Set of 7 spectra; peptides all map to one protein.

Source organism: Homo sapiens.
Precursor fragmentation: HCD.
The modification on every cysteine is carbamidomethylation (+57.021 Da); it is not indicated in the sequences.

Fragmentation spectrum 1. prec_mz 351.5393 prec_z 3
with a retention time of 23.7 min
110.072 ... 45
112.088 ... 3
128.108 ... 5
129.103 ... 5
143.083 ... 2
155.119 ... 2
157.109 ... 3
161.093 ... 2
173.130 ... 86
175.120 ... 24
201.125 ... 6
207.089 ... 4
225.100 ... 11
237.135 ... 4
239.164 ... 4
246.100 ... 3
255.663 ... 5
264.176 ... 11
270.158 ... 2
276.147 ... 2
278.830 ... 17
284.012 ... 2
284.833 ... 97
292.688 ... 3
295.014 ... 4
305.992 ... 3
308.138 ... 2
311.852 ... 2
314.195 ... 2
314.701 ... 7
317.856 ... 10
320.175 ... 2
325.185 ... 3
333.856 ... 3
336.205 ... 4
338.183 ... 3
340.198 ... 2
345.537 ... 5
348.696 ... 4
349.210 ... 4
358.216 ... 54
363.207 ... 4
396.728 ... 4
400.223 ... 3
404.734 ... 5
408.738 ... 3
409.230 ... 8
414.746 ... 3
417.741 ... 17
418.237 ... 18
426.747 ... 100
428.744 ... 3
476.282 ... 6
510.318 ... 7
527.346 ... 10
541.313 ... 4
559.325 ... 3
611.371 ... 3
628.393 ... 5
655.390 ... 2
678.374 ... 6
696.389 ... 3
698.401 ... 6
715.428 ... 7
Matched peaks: {"y_1": 175.120, "y_4": 527.346, "y_4(2+)": 264.176, "y_5": 628.393, "y_5(2+)": 314.701, "y_6": 715.428, "y_6(2+)": 358.216, "y_7(2+)": 426.747, "y_7(3+)": 284.833, "y_8(2+)": 476.282, "y_8(3+)": 317.856, "b_2": 201.125, "b_3": 338.183, "y_1-18": 157.109, "y_2-17": 314.195, "y_4-17": 510.318, "y_4-17(2+)": 255.663, "y_5-17": 611.371, "y_6-17": 698.401, "y_6-18(2+)": 349.210, "y_7-18(2+)": 417.741, "y_7-17(2+)": 418.237, "b_3-18": 320.175, "a_2": 173.130, "precursor-18(3+)": 345.537, "int(HS-18)": 207.089, "int(HS)": 225.100, "int(VH)": 237.135, "Imm-H": 110.072, "Imm-R-17": 112.088}
First choice: TVHSTPVRR
Estimated confidence: 99%

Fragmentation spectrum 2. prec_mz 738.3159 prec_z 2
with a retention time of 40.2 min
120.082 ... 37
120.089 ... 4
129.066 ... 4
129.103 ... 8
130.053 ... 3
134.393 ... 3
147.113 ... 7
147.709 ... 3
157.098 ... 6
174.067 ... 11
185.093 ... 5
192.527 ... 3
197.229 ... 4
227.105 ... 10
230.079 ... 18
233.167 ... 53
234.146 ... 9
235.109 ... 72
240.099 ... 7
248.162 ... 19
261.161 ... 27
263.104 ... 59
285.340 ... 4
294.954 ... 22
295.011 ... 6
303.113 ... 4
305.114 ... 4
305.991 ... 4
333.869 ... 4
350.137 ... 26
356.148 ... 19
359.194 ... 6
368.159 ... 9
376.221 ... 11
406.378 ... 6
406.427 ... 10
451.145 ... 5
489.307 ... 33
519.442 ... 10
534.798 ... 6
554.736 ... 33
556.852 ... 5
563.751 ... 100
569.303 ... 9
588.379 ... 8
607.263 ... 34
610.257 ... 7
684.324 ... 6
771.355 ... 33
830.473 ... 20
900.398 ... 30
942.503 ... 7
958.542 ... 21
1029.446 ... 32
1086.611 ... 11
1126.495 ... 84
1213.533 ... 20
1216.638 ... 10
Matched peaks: {"y_1": 147.113, "y_2": 234.146, "y_6": 684.324, "y_7": 771.355, "y_8": 900.398, "y_9": 1029.446, "y_10": 1126.495, "y_10(2+)": 563.751, "y_11": 1213.533, "y_11(2+)": 607.263, "b_2": 263.104, "b_3": 350.137, "y_1-18": 129.103, "a_2": 235.109, "int(SP-28)": 157.098, "int(SP)": 185.093, "int(PE)": 227.105, "int(PEE)": 356.148, "Imm-F": 120.082}
First choice: N[Deamidated]FSPEESDSTFSK
Estimated confidence: 99%

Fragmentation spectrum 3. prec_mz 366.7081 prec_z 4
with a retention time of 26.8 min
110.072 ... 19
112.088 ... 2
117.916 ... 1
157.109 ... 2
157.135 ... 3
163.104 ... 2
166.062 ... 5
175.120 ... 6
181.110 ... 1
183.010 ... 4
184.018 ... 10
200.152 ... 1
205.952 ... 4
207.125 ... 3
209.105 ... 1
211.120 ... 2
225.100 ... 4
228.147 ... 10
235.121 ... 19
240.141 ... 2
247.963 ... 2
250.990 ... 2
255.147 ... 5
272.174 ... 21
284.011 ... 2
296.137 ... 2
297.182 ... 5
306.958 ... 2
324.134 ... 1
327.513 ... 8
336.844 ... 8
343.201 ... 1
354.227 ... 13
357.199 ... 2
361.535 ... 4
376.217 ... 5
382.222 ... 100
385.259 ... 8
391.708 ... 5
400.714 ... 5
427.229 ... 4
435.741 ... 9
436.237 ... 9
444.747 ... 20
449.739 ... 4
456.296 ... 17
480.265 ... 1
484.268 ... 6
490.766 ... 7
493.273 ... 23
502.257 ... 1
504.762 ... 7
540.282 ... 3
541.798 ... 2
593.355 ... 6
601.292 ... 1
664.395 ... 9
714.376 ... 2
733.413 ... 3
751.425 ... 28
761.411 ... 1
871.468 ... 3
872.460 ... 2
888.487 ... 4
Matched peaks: {"y_1": 175.120, "y_2": 272.174, "y_3": 385.259, "y_4": 456.296, "y_5": 593.355, "y_5(2+)": 297.182, "y_6": 664.395, "y_7": 751.425, "y_7(2+)": 376.217, "y_8": 888.487, "y_8(2+)": 444.747, "y_9(2+)": 493.273, "y_10(2+)": 541.798, "y_10(3+)": 361.535, "b_2": 228.147, "b_3(2+)": 163.104, "b_4": 382.222, "b_5(2+)": 240.141, "b_7(2+)": 357.199, "b_8(2+)": 400.714, "b_9(2+)": 436.237, "b_10(2+)": 504.762, "b_10(3+)": 336.844, "b_11(2+)": 540.282, "y_1-18": 157.109, "y_2-17": 255.147, "y_7-18": 733.413, "y_8-18(2+)": 435.741, "y_9-18(2+)": 484.268, "b_2-17": 211.120, "b_8-18(2+)": 391.708, "b_9-18(2+)": 427.229, "a_2": 200.152, "a_4": 354.227, "int(AH-28)": 181.110, "int(PH-28)": 207.125, "int(AH)": 209.105, "int(HS)": 225.100, "int(PH)": 235.121, "int(HSA)": 296.137, "int(PHSAHA)": 601.292, "Imm-H": 110.072, "Imm-R-17": 112.088}
First choice: RAPGPPHSAHALPR
Estimated confidence: 99%

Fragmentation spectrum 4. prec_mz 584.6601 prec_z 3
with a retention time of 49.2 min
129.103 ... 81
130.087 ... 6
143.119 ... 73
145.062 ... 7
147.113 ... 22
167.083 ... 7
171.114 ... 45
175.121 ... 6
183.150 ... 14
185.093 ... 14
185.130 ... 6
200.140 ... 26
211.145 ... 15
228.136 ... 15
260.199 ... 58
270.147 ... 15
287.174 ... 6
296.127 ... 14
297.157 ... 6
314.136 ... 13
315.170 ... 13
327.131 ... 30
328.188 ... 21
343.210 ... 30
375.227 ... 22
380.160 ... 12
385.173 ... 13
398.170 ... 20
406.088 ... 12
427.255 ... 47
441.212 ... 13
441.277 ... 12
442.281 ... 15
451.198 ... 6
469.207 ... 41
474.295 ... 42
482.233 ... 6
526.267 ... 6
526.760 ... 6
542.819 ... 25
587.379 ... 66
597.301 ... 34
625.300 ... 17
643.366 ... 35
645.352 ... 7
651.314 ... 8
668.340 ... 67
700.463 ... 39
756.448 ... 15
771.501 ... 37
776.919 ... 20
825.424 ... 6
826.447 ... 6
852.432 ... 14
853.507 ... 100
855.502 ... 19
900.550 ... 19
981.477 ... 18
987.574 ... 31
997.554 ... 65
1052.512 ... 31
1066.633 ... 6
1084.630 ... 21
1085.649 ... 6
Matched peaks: {"y_1": 147.113, "y_2": 260.199, "y_3": 375.227, "y_4": 474.295, "y_5": 587.379, "y_6": 700.463, "y_7": 771.501, "y_8": 900.550, "y_9": 987.574, "y_10": 1084.630, "y_10(2+)": 542.819, "y_16(2+)": 776.919, "b_2": 200.140, "b_6": 526.267, "b_7": 597.301, "b_8": 668.340, "b_10": 852.432, "b_11": 981.477, "b_12": 1052.512, "b_12(2+)": 526.760, "y_1-18": 129.103, "y_1-17": 130.087, "y_10-18": 1066.633, "b_8-17": 651.314, "b_11-18(2+)": 482.233, "int(PS-18)": 167.083, "int(PS)": 185.093, "int(AL)": 185.130, "int(PSE-18)": 296.127, "int(PSE)": 314.136, "int(PGGD)": 327.131, "int(LVD)": 328.188, "int(APSE)": 385.173, "int(PGGDA)": 398.170, "int(EALL)": 427.255, "int(LLVD)": 441.277, "int(PGGDAA)": 469.207}
First choice: AKPGGDAAPSEALLVDIK
Estimated confidence: 99%

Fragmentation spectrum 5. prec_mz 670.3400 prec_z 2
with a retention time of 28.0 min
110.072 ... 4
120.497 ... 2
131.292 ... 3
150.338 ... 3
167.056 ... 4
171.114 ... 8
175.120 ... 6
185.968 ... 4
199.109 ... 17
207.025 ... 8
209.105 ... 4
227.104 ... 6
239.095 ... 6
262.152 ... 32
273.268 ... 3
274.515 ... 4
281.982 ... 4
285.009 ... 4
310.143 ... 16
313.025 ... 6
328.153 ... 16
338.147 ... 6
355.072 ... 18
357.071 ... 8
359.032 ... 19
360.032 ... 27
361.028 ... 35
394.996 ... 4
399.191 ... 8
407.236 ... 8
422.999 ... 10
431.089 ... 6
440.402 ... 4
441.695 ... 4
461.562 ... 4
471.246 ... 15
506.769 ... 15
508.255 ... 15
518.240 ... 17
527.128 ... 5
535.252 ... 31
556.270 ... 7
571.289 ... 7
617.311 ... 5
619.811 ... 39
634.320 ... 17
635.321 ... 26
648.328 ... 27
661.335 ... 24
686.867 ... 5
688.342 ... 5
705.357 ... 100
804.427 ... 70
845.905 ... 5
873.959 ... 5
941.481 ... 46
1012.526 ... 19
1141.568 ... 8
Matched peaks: {"y_1": 175.120, "y_2": 262.152, "y_5": 535.252, "y_6": 634.320, "y_7": 705.357, "y_8": 804.427, "y_9": 941.481, "y_9(2+)": 471.246, "y_10": 1012.526, "y_10(2+)": 506.769, "y_11": 1141.568, "y_11(2+)": 571.289, "y_12(2+)": 619.811, "b_2": 199.109, "b_3": 328.153, "b_4": 399.191, "b_6": 635.321, "b_3-18": 310.143, "b_5-18": 518.240, "b_6-18": 617.311, "b_7-18": 688.342, "a_2": 171.114, "precursor-18(2+)": 661.335, "int(AH)": 209.105, "int(PE)": 227.104, "int(EAH)": 338.147, "Imm-H": 110.072}
First choice: TPEAHVAVGSESR
Estimated confidence: 99%

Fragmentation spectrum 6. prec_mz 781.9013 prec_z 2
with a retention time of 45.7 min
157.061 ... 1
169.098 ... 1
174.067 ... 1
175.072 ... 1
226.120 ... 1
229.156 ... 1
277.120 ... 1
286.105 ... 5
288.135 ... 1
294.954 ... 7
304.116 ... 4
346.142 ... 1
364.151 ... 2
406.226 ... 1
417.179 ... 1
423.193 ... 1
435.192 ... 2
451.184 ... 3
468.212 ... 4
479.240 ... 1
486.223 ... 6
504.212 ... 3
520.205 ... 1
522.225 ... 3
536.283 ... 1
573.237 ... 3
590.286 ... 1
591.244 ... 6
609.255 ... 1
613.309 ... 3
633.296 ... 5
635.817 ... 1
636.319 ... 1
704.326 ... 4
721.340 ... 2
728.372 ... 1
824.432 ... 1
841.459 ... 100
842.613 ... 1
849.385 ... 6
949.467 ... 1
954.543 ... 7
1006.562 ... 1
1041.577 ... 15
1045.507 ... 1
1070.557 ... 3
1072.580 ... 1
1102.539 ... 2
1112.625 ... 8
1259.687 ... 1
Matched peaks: {"y_2": 229.156, "y_8": 841.459, "y_9": 954.543, "y_10": 1041.577, "y_12": 1259.687, "b_2": 175.072, "b_3": 304.116, "b_4": 451.184, "b_5": 522.225, "b_6": 609.255, "y_8-17": 824.432, "b_2-18": 157.061, "b_3-18": 286.105, "b_5-18": 504.212, "b_6-18": 591.244, "b_7-18": 704.326, "a_4": 423.193, "int(PA)": 169.098, "int(EF)": 277.120, "int(SEF-18)": 346.142, "int(SEF)": 364.151, "int(SEFA)": 435.192, "int(PANSSR)": 613.309}
First choice: SSEFASIPANSSRPL
Estimated confidence: 99%

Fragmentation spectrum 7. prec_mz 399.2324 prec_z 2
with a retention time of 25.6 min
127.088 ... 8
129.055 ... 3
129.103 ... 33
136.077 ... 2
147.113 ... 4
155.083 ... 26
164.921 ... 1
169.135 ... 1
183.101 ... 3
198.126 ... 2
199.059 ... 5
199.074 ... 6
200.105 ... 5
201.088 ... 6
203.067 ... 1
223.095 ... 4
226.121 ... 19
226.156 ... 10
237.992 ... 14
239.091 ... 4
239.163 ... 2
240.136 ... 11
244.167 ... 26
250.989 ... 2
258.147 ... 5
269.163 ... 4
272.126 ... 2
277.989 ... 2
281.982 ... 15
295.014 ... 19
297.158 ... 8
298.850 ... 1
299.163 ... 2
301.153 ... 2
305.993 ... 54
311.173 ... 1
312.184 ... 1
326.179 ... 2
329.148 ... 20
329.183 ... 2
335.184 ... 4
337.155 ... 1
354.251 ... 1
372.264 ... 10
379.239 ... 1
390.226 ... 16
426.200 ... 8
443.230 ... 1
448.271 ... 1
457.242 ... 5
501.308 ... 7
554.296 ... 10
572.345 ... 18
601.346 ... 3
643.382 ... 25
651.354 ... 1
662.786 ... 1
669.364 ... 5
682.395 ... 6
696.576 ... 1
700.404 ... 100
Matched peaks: {"y_1": 147.113, "y_2": 244.167, "y_3": 372.264, "y_4": 501.308, "y_5": 572.345, "y_6": 643.382, "y_7": 700.404, "b_2": 155.083, "b_3": 226.121, "b_4": 297.158, "b_5": 426.200, "b_6": 554.296, "b_7": 651.354, "b_7(2+)": 326.179, "y_1-18": 129.103, "y_2-18": 226.156, "y_3-18": 354.251, "y_7-18": 682.395, "a_2": 127.088, "a_3": 198.126, "a_4": 269.163, "precursor-18(2+)": 390.226, "int(GAA)": 200.105, "int(AE)": 201.088, "int(EK-18)": 240.136, "int(EK)": 258.147, "int(AAE)": 272.126, "int(AEK-18)": 311.173, "int(GAAE)": 329.148, "int(AEK)": 329.183}
First choice: PGAAEKPK
Estimated confidence: 99%

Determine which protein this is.
G2 and S phase-expressed protein 1 (GTSE1, Q9NYZ3).

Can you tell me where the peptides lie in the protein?
RAPGPPHSAHALPR (201-214), PGAAEKPK (249-256), SSEFASIPANSSRPL (353-367), TVHSTPVRR (504-512), NFSPEESDSTFSK (609-621), AKPGGDAAPSEALLVDIK (632-649), TPEAHVAVGSESR (675-687).

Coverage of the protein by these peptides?
The protein has 739 residues and they cover 90 of them (12%).